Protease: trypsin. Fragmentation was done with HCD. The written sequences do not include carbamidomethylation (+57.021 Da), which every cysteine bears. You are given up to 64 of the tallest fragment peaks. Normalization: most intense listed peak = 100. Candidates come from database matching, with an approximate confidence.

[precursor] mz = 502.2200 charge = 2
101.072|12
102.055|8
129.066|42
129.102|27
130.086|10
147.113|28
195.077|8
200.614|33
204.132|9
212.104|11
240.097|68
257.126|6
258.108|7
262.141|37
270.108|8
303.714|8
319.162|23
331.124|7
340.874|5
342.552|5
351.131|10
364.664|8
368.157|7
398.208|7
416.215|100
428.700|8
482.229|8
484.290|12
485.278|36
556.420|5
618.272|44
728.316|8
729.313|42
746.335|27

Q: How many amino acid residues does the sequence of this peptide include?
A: Number of residues: 9.

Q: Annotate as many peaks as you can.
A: 147.113 y1 +K; 262.141 y2 +N[+0.9840]; 319.162 y3 +G; 416.215 y4 +P; 618.272 y6 +DS; 746.335 y7 +Q; 258.108 b2 +EQ; 129.102 y1-18; 130.086 y1-17; 728.316 y7-18; 729.313 y7-17; 364.664 y7-18^2+; 240.097 b2-18; 368.157 b3-18; 102.055 a1; 257.126 internal QQ; 270.108 internal PGN[+0.9840]; 331.124 internal QDS; 101.072 imm Q

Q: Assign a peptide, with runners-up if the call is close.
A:
  EQQDSPGN[+0.9840]K - 0.99

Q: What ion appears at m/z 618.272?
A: The ion observed at m/z 618.272 is y6. It represents the last 6 residues (DSPGNK), charge 1+.